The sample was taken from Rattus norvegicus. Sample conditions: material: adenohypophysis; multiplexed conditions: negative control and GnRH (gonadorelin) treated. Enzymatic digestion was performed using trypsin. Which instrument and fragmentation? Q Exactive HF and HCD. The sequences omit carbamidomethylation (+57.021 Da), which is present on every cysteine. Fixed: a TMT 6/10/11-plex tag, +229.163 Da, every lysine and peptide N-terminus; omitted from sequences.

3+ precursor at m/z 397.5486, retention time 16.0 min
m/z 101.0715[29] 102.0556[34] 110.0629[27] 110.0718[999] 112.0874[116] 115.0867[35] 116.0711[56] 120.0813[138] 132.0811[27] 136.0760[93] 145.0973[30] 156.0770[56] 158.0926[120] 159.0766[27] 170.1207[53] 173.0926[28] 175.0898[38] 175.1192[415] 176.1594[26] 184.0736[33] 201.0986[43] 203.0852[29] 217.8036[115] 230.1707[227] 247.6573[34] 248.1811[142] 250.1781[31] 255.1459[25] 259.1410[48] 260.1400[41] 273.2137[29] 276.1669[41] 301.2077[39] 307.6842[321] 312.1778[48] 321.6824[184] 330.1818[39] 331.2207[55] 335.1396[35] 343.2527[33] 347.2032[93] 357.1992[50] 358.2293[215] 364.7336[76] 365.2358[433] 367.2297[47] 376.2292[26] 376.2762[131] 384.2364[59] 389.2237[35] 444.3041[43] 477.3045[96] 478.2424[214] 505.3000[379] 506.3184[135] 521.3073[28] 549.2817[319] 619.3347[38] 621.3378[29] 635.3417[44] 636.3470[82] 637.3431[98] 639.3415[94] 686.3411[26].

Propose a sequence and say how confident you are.
1) QFHAMATR - 0.99

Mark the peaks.
m/z 101.0715: immonium Q
m/z 110.0718: immonium H
m/z 112.0874: immonium R-NH3
m/z 120.0813: immonium F
m/z 145.0973: internal AT-CO
m/z 158.0926: y1-NH3
m/z 173.0926: internal AT
m/z 175.0898: internal AM-CO
m/z 175.1192: y1
m/z 203.0852: internal AM
m/z 230.1707: cleaved tag
m/z 259.1410: y2-NH3
m/z 276.1669: y2
m/z 321.6824: b3²⁺
m/z 347.2032: y3
m/z 357.1992: b4²⁺
m/z 358.2293: b1
m/z 477.3045: a2
m/z 478.2424: y4
m/z 505.3000: b2
m/z 549.2817: y5
m/z 686.3411: y6

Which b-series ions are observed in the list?
b1, b2, b3 and b4.

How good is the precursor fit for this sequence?
The theoretical value, m/z 397.5482, yields a relative error of +0.9 ppm.

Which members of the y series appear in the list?
y1, y2, y3, y4, y5 and y6.

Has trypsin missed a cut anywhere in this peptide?
No missed cleavages.